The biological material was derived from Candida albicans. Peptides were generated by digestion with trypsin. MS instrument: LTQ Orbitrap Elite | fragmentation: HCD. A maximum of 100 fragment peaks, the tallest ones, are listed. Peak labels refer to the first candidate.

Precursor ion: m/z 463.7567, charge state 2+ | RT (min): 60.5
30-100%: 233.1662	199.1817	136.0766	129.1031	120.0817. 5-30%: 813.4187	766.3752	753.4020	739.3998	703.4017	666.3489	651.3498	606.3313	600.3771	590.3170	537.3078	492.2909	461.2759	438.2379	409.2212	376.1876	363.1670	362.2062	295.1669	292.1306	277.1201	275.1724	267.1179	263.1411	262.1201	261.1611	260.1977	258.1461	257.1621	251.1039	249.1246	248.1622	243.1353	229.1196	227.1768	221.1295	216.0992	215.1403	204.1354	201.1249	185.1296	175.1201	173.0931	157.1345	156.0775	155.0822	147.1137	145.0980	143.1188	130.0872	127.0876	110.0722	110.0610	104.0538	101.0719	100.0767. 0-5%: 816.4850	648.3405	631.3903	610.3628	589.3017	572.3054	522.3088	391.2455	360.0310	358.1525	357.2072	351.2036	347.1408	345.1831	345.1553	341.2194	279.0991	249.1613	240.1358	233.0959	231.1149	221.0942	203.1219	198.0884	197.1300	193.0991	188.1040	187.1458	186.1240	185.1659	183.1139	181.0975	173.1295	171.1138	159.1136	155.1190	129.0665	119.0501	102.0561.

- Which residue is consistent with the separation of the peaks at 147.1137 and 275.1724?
  Between the peaks lies a gap of 128.0587, matching glutamine (Q), for which the residue mass is 128.0586.

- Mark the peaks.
  147.11 [y1 +K], 275.17 [y2 +Q], 438.24 [y3 +Y], 537.31 [y4 +V], 666.35 [y5 +E], 813.42 [y6 +F], 261.16 [b2 +LF], 129.10 [y1-H2O], 130.09 [y1-NH3], 257.16 [y2-H2O], 258.15 [y2-NH3], 648.34 [y5-H2O], 233.17 [a2], 362.21 [a3], 376.19 [FEV internal], 101.07 [Imm-Q], 102.06 [Imm-E], 120.08 [Imm-F], 136.08 [Imm-Y]

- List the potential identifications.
    LFEVYQK - 99%

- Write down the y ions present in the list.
  y1, y2, y3, y4, y5 and y6.

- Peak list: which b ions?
  b2.

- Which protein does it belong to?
  Glutathione synthetase (GSH2, Q5A359), residues 102 to 108.

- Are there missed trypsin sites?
  None.